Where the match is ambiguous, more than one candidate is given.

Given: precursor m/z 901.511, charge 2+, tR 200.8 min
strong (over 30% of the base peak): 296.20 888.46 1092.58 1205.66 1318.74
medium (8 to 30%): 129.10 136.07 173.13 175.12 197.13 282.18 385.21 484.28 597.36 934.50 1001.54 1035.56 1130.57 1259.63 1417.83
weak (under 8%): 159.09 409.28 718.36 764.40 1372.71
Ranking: {"TSPVVIIGTGLAGYNLAR": "strong"}
Mods: none
Share of listed intensity explained: 71%
Backbone bonds with an ion: 8 of 17
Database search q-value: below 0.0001
Protein: Rubredoxin-NAD(+) reductase (alkT, Q88C69)
Protein positions: 2-19
Protein's organism: Pseudomonas putida
Order not fixed by the main ion series: T1-V4, G10-L11, A12-A17
Peak identities: 1092.58 is y11; 1205.66 is y12; 1318.74 is y13; 296.20 is internal PVV; 484.28 is b5; 197.13 is internal PV; 1035.56 is y10; 175.12 is y1; 385.21 is b4; 934.50 is y9; 136.07 is immonium Y; 597.36 is b6; 1417.83 is y14; 764.40 is y7

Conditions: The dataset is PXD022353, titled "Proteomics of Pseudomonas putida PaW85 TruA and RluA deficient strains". Species: Pseudomonas putida KT2440. The sample: strain: PaW85 (KT2440 isogenic); material: whole cells; genotype: wild type; medium: M9 glucose + casamino acids; time: mid-log phase. For digestion, trypsin was used. Mass spectrometer used: LTQ Orbitrap XL.